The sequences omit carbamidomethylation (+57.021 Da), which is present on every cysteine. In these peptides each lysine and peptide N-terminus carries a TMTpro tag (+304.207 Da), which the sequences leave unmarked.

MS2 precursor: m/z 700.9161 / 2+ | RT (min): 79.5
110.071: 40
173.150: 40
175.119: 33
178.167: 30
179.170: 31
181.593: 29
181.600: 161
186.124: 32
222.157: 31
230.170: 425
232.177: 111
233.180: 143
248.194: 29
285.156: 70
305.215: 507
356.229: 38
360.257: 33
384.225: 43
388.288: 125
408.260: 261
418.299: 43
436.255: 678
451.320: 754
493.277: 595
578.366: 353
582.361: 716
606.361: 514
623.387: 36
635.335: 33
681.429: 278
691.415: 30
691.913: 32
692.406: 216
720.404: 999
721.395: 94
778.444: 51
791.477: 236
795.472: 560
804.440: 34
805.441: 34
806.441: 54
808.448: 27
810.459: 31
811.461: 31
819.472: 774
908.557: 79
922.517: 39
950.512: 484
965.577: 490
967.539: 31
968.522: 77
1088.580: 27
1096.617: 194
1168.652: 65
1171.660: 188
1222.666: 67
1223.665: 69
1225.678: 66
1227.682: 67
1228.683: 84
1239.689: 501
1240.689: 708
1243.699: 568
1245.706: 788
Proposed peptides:
1) MGINVMK, secure
Modifications: only the fixed ones | Calculated mass: 1399.8177 Da | Precursor error: -0.0 ppm | Bond coverage: 6 of 6 | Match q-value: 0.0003 | Source protein: Fatty acid-binding protein, intestinal (Fabp2, P55050) | Organism: Mus musculus
Peaks accounted for: 285.156 (int(GIN)) | 305.215 (cleaved tag) | 384.225 (int(GINV)) | 408.260 (a1) | 436.255 (b1) | 451.320 (y1) | 493.277 (b2) | 578.366 (a3) | 582.361 (y2) | 606.361 (b3) | 681.429 (y3) | 691.913 (precursor-H2O^2) | 692.406 (precursor-NH3^2) | 720.404 (b4) | 721.395 (b4+i) | 778.444 (y4-NH3) | 791.477 (a5) | 795.472 (y4) | 819.472 (b5) | 908.557 (y5) | 922.517 (a6) | 950.512 (b6) | 965.577 (y6)

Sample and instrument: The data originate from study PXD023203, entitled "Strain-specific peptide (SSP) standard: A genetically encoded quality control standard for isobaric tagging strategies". Species sampled: Mus musculus. Recorded for this sample: material: liver; mixed channels: liver from 8 mouse strains (129S1/SvImJ, A/J, C57BL/6J, CAST/EiJ, NOD/ShiLtJ, NZO/HlLtJ, PWK/PhJ, WSB/EiJ). Proteins were subjected to digestion with trypsin. MS instrument: Orbitrap Eclipse | fragmentation: HCD.